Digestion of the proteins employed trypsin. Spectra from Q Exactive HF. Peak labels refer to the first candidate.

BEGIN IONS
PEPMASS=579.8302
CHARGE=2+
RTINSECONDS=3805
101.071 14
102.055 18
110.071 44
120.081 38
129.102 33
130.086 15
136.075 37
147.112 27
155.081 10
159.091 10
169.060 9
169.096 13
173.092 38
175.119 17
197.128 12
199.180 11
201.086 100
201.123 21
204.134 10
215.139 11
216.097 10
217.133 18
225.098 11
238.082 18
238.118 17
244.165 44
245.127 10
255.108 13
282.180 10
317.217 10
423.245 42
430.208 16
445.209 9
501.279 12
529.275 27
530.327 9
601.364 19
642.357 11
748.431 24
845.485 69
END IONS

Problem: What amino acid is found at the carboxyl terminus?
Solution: Lysine (K).

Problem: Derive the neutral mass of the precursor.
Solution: From (m/z − 1.00728) × 2 we get 1157.646 Da.

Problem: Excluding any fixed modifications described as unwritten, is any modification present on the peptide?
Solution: Nope.

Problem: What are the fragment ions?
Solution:
- 147.112: y1 +K
- 204.134: y2 +G
- 317.217: y3 +L
- 530.327: y5 +NV
- 601.364: y6 +A
- 748.431: y7 +F
- 845.485: y8 +P
- 423.245: y8++
- 201.086: b2 +AE
- 129.102: y1-H2O
- 130.086: y1-NH3
- 173.092: a2
- 217.133: internal PF-CO
- 245.127: internal PF
- 430.208: internal PFAN
- 529.275: internal PFANV
- 642.357: internal PFANVL
- 102.055: E immonium
- 120.081: F immonium

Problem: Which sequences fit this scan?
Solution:
#1 AEIPFANVLGK [99%]